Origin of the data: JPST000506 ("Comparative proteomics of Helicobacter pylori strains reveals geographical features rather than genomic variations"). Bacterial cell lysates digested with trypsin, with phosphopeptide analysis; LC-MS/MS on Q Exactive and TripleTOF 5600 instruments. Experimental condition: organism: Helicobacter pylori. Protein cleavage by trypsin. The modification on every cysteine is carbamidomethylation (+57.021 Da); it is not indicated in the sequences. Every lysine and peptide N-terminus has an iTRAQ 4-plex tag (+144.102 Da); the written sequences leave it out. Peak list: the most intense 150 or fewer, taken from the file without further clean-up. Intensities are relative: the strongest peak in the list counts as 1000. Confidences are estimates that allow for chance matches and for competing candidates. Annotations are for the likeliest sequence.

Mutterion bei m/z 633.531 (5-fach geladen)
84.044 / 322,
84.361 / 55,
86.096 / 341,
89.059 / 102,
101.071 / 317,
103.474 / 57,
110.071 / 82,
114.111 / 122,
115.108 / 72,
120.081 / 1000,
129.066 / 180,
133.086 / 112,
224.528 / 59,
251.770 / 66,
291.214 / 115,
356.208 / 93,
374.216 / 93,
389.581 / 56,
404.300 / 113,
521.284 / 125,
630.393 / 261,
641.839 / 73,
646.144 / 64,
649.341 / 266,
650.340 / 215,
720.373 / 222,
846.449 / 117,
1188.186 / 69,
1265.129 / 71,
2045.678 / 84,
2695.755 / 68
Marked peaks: 291.214 -> y1, 404.300 -> y2, 630.393 -> y4, 641.839 -> y10++, 374.216 -> b3, 521.284 -> b4, 649.341 -> b5, 720.373 -> b6, 356.208 -> b3-H2O, 84.044 -> immonium E-H2O, 86.096 -> immonium L/I, 101.071 -> immonium Q, 110.071 -> immonium H, 120.081 -> immonium F, 114.111 -> tag reporter, 115.108 -> tag reporter, 650.340 -> b5 iso1
Top candidate: AGTFQAFEQFGQQLLAHGHYASPEIK [fairly confident]
Modifications: only the fixed ones; Monoisotopic mass: 3162.6131 Da; Share of listed intensity explained: 77%; Backbone bonds with an ion: 8 of 25; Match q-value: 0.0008